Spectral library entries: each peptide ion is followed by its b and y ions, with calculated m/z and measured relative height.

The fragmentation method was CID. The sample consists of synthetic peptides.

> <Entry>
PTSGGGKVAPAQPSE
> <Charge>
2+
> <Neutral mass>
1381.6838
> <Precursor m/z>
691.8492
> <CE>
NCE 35
MZ  relative abundance  ion
235.092  4  y2
332.145  41  y3
460.204  2  y4
526.280  6  b12^2
585.299  4  b7
592.799  1  y13^2
618.323  10  b14^2
628.294  35  y6
643.323  2  y14^2
684.367  2  b8
699.331  2  y7
755.405  42  b9
798.399  3  y8
852.457  2  b10
923.495  7  b11
926.494  2  y9
983.516  1  y10
1040.537  2  y11
1051.553  100  b12
1097.559  2  y12
1184.591  6  y13

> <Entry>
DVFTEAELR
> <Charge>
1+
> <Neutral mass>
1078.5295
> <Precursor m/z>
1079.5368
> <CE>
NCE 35
MZ  relative abundance  ion
488.283  16  y4
592.261  1  b5
617.325  2  y5
663.298  4  b6
718.373  3  y6
792.341  5  b7
865.441  5  y7
905.425  1  b8
964.510  100  y8

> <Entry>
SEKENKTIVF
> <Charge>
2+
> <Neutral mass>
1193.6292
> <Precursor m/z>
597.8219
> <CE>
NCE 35
MZ  relative abundance  ion
217.082  6  b2
265.155  23  y2
294.635  1  b5^2
345.177  4  b3
378.239  2  y3
409.206  4  b7^2
425.737  3  y7^2
465.748  19  b8^2
474.219  11  b4
479.286  6  y4
489.785  54  y8^2
515.282  100  b9^2
554.306  9  y9^2
588.262  45  b5
607.381  3  y5
716.357  15  b6
721.424  9  y6
817.405  8  b7
850.467  19  y7
930.489  60  b8
978.562  7  y8
1029.557  17  b9

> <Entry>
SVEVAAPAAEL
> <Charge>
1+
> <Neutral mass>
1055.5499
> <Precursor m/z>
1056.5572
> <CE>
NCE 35
MZ  relative abundance  ion
486.256  2  b5
500.271  100  y5
557.293  8  b6
571.309  26  y6
642.346  8  y7
654.346  2  b7
725.383  14  b8
741.414  4  y8
796.420  49  b9
870.457  10  y9
925.463  99  b10

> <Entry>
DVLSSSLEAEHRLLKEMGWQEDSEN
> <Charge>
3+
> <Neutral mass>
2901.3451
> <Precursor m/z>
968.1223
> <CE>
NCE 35
MZ  relative abundance  ion
328.187  6  b3
349.135  3  y3
415.219  2  b4
464.162  2  y4
502.251  2  b5
589.283  4  b6
593.205  5  y5
662.828  7  b12^2
676.775  4  y11^2
702.367  2  b7
719.370  12  b13^2
721.263  6  y6
733.317  6  y12^2
775.912  21  b14^2
789.859  5  y13^2
831.409  10  b8
839.960  16  b15^2
867.909  9  y14^2
902.447  34  b9
904.481  12  b16^2
907.343  11  y7
936.439  27  y15^2
998.512  14  b18^2
1000.960  7  y16^2
1031.489  4  b10
1036.479  17  y17^2
1091.552  41  b19^2
1095.405  6  y9
1101.000  31  y18^2
1155.581  35  b20^2
1157.542  25  y19^2
1168.548  5  b11
1201.058  30  y20^2
1220.102  25  b21^2
1224.447  7  y10
1244.574  44  y21^2
1277.616  51  b22^2
1288.090  100  y22^2
1321.132  11  b23^2
1324.649  3  b12
1344.632  71  y23^2
1352.542  6  y11
1385.653  25  b24^2
1394.166  2  y24^2
1437.733  1  b13
1465.626  3  y12
1550.817  2  b14
1578.710  2  y13

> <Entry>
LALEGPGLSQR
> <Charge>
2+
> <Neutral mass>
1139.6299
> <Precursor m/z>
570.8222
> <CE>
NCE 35
MZ  relative abundance  ion
175.119  3  y1
185.128  7  b2
298.213  10  b3
303.178  3  y2
329.188  2  y6^2
357.698  8  y7^2
390.210  25  y3
422.220  3  y8^2
427.255  21  b4
478.762  65  y9^2
484.277  12  b5
503.294  9  y4
514.280  11  y10^2
560.315  3  y5
638.351  4  b7
657.368  50  y6
714.389  100  y7
751.435  13  b8
838.467  3  b9
843.432  41  y8
956.516  15  y9
966.525  5  b10
1027.553  2  y10

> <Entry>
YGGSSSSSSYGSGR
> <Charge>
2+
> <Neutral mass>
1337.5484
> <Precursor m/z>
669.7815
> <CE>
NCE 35
MZ  relative abundance  ion
221.092  11  b2
232.140  7  y2
278.114  11  b3
319.172  9  y3
365.146  11  b4
376.194  51  y4
400.680  4  y8^2
452.178  7  b5
487.712  9  y10^2
531.228  4  y11^2
539.210  56  b6
559.739  18  y12^2
588.250  16  y13^2
626.242  69  b7
713.274  69  b8
800.306  84  b9
887.385  100  y9
963.369  11  b10
974.417  56  y10
1061.449  16  y11
1107.422  4  b12
1118.471  13  y12
1175.492  11  y13

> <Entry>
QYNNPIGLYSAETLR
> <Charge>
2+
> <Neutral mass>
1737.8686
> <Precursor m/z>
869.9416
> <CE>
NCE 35
MZ  relative abundance  ion
288.203  1  y2
292.129  4  b2
389.251  15  y3
406.172  3  b3
518.293  13  y4
520.215  13  b4
589.330  15  y5
610.338  11  y11^2
617.268  2  b5
667.359  5  y12^2
676.362  46  y6
724.381  9  y13^2
730.352  13  b6
787.373  5  b7
805.912  3  y14^2
839.426  99  y7
900.457  15  b8
952.510  27  y8
1009.531  100  y9
1063.521  10  b9
1122.615  9  y10
1150.553  3  b10
1219.668  73  y11
1221.590  15  b11
1333.711  14  y12
1350.632  5  b12
1447.754  11  y13
1451.680  1  b13
1564.764  2  b14

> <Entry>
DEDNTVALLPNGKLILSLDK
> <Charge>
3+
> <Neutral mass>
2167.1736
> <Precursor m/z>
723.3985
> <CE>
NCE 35
MZ  relative abundance  ion
245.077  6  b2
360.104  3  b3
474.147  3  b4
575.194  12  b5
599.364  44  y11^2
655.906  53  y12^2
674.263  10  b6
688.424  3  y6
712.448  28  y13^2
745.300  2  b7
747.966  100  y14^2
797.428  48  b15^2
801.508  2  y7
848.024  20  y16^2
858.384  4  b8
897.486  3  b17^2
905.046  16  y17^2
954.028  25  b18^2
962.559  67  y18^2
971.468  6  b9
1197.720  2  y11

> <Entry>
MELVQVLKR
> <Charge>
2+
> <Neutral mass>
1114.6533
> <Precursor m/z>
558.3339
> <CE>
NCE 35
MZ  relative abundance  ion
175.119  11  y1
261.090  51  b2
303.214  12  y2
322.216  5  y5^2
371.750  9  y6^2
374.174  49  b3
416.298  24  y3
428.292  77  y7^2
471.278  2  b8^2
473.243  11  b4
492.814  23  y8^2
515.366  36  y4
601.301  4  b5
643.425  100  y5
700.370  7  b6
742.493  65  y6
813.454  5  b7
855.577  56  y7
941.549  2  b8
984.620  9  y8

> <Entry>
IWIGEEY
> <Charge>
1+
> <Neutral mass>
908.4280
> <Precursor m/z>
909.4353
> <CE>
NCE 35
MZ  relative abundance  ion
300.171  23  b2
311.124  4  y2
413.255  13  b3
440.166  4  y3
470.276  6  b4
497.188  13  y4
599.319  30  b5
610.272  93  y5
728.361  100  b6
796.351  44  y6

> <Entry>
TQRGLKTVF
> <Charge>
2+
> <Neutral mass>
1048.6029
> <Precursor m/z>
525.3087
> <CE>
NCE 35
MZ  relative abundance  ion
166.086  3  y1
230.114  3  b2
265.155  9  y2
342.711  16  b6^2
366.202  3  y3
386.215  6  b3
393.235  27  b7^2
410.756  4  y7^2
443.236  100  b4
474.785  2  y8^2
494.297  7  y4
556.320  32  b5
664.403  2  y6
684.415  81  b6
785.463  10  b7
820.504  3  y7
884.531  2  b8

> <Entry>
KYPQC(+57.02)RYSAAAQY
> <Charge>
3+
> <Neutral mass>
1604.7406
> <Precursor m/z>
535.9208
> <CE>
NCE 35
MZ  relative abundance  ion
182.081  13  y1
310.140  2  y2
381.177  1  y3
389.218  2  b3
417.208  4  b6^2
452.214  1  y4
465.227  3  y8^2
498.740  12  b7^2
517.277  8  b4
523.251  23  y5
542.256  2  b8^2
577.774  3  b9^2
609.272  10  y10^2
610.283  6  y6
613.293  9  b10^2
648.811  20  b11^2
657.798  9  y11^2
677.308  1  b5
712.841  100  b12^2
739.330  6  y12^2
773.346  1  y7
833.409  2  b6